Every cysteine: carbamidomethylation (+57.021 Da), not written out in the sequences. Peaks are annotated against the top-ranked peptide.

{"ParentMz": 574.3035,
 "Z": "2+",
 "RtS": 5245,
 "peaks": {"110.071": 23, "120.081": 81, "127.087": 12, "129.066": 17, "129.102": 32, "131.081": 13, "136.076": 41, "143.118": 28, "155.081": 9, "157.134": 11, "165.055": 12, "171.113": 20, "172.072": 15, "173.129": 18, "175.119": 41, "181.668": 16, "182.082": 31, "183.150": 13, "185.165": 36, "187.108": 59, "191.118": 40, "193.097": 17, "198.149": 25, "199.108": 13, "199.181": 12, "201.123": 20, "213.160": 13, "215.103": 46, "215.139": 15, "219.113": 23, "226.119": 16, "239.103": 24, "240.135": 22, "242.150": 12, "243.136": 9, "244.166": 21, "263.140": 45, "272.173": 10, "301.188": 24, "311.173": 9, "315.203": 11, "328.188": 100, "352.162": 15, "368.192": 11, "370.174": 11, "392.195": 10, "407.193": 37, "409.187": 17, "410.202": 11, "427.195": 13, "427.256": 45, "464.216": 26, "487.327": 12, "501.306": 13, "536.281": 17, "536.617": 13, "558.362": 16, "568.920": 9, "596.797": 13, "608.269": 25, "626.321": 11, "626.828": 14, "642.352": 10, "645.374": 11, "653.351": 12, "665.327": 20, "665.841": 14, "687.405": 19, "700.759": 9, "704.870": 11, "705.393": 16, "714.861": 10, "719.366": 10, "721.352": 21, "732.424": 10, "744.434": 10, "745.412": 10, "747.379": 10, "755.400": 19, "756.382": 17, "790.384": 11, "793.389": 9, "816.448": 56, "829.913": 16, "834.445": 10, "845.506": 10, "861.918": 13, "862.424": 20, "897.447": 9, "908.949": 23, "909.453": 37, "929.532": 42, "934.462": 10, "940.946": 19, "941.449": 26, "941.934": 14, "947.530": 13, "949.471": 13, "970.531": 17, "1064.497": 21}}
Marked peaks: 182.082 y1; 239.103 y2; 407.193 y4; 464.216 y5; 608.269 y7; 721.352 y8; 215.103 b2; 328.188 b3; 427.256 b4; 187.108 a2; 226.119 GPA internal; 136.076 imm. Y
Sequences that fit:
#1 DVIVIGSGPAGY [99%]
PTMs: none
Formula: C52H82N12O17
Bond coverage: 8 of 11
From protein: Thioredoxin reductase (trxB, P9WHH1)
Protein's organism: Mycobacterium tuberculosis
Specificity: one end was not made by the enzyme
Stretches of unproven order: D1-V2, G6-S7, P9-A10

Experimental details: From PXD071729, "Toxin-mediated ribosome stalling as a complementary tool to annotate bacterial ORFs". Sample: Mycobacterium tuberculosis H37Rv. The protease used was trypsin. These spectra were measured on Orbitrap Eclipse.